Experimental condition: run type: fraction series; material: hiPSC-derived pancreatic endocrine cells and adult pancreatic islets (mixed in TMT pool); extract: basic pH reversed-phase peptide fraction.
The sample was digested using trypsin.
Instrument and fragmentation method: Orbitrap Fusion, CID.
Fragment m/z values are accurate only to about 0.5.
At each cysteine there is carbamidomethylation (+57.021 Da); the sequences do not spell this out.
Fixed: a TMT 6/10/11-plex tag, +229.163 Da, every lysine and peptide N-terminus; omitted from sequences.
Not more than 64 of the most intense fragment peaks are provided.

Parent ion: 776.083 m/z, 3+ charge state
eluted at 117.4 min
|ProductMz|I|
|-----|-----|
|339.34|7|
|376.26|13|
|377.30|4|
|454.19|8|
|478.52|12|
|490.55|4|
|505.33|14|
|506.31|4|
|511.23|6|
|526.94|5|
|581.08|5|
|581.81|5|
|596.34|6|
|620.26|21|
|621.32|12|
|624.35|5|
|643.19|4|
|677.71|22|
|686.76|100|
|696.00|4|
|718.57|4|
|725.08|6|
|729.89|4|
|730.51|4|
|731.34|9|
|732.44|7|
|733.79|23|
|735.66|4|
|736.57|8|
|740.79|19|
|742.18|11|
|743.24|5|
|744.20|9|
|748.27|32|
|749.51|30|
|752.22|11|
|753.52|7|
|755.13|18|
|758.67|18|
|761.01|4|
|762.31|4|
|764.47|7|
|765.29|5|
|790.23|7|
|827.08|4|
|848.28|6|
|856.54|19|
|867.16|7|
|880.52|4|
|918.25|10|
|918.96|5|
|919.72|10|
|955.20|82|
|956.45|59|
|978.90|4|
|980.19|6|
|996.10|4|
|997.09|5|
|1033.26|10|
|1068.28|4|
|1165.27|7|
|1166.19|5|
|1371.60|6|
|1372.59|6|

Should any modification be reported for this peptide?
No, nothing to report.

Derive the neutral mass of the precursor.
The value is 2325.227 Da, the product of (m/z − 1.00728) and 3.

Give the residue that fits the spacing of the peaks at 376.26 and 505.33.
Subtraction gives 129.07, which matches the residue mass of glutamate (E) (129.04).

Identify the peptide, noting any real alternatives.
YYSVNVPIQDGIQDEK (very strong, 99%)

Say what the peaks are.
mz,ion
376.26,y1
377.30,y1 13C
505.33,y2
506.31,y2 13C
620.26,y3
643.19,b3
677.71,y10-NH3++ or y10-H2O++
686.76,y10++
731.34,y4-NH3
733.79,b11++
742.18,b4
743.24,b4 13C
748.27,y4
856.54,b5
918.25,y6
955.20,b6
1033.26,y7
1371.60,y10
1372.59,y10 13C

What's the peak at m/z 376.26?
m/z 376.26 is labelled y1, which refers to the last residue (K), charge 1+.

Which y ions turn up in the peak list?
y1, y2, y3, y4, y6, y7 and y10.